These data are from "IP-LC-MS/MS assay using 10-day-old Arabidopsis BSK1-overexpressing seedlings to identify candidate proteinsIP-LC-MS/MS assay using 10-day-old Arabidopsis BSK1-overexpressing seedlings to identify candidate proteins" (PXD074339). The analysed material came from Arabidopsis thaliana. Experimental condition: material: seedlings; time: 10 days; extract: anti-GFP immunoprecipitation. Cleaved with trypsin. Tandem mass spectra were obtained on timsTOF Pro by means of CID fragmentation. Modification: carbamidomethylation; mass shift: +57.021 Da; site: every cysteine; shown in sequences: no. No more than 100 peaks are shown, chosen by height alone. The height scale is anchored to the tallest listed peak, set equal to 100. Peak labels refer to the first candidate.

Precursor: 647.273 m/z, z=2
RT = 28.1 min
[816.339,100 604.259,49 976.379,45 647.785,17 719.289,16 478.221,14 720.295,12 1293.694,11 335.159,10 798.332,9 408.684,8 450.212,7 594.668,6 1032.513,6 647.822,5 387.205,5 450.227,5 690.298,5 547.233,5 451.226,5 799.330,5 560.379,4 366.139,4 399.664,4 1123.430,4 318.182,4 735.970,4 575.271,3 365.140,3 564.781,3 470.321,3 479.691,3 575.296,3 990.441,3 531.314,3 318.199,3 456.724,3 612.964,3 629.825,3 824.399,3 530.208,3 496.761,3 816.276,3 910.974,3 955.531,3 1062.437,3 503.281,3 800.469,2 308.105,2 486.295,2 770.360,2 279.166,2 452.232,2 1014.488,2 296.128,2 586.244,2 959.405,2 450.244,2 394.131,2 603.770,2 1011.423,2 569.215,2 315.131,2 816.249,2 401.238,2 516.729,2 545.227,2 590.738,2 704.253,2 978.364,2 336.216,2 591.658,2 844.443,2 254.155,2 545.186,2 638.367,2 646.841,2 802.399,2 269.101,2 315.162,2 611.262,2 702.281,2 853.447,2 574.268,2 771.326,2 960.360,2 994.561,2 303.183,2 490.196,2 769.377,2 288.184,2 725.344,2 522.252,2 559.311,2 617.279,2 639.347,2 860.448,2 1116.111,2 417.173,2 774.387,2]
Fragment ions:
y2 +CR	335.159
y4 +PD	547.233
y5 +G	604.259
y6 +N(+0.98)	719.289
y7 +P	816.339
y8 +C	976.379
y9 +F	1123.430
y10^2 +G	590.738
b3 +LGF	318.182
b4 +C	478.221
b5 +P	575.271
b6 +N(+0.98)	690.298
b9 +GPD	959.405
y4-17	530.208
y5-18	586.244
y7-18	798.332
y7-18^2	399.664
y8-18^2	479.691
y6 isotope	720.295
y7-18 isotope	799.330
Match: LGFCPN(+0.98)GPDCR (very high, 99%)
Elemental formula: C53H80N16O18S2
Theoretical neutral mass: 1292.5278 Da
Intensity explained: 56%
Backbone bonds with an ion: 8 of 10
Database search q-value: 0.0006